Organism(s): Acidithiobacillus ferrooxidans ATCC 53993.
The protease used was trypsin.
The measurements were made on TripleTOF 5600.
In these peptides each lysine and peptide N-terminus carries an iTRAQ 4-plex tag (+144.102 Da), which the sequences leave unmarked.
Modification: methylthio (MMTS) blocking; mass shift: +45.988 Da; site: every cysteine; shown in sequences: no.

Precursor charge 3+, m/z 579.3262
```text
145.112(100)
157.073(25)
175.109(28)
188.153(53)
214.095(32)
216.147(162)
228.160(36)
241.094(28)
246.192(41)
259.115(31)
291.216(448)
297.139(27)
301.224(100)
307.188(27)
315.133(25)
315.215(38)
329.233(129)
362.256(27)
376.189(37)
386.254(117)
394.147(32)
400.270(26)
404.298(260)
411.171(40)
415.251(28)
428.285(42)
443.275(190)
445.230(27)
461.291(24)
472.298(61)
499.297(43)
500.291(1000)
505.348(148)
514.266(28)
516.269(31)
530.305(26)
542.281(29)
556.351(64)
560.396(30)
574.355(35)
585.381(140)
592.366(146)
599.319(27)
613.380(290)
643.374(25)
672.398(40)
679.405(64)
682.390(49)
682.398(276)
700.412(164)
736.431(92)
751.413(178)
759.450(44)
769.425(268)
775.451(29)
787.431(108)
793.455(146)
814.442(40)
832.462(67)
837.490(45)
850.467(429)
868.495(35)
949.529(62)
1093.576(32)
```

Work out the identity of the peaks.
188.15 (a1), 216.15 (b1), 291.22 (y1), 329.23 (b2), 386.25 (b3), 404.30 (y2), 443.28 (b4), 472.30 (a5), 500.29 (b5), 505.35 (y3), 585.38 (a6), 613.38 (b6), 679.41 (y5), 682.40 (b7-H2O), 700.41 (b7), 736.43 (y6), 759.45 (a8), 769.43 (b8-H2O), 775.45 (y7-H2O), 787.43 (b8), 793.46 (y7), 832.46 (y8-H2O), 850.47 (y8), 868.50 (b9-H2O), 949.53 (y9)

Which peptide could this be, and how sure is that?
#1 AIGGGLSSVGGGSSTIK (99%)

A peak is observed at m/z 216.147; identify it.
Identity of m/z 216.147: b1 - the first residue (A), charge 1+.

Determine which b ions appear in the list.
b1, b2, b3, b4, b5, b6, b7 and b8.

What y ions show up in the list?
y1, y2, y3, y5, y6, y7, y8 and y9.

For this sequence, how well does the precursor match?
Theoretical m/z 579.3313; mass error -8.7 ppm.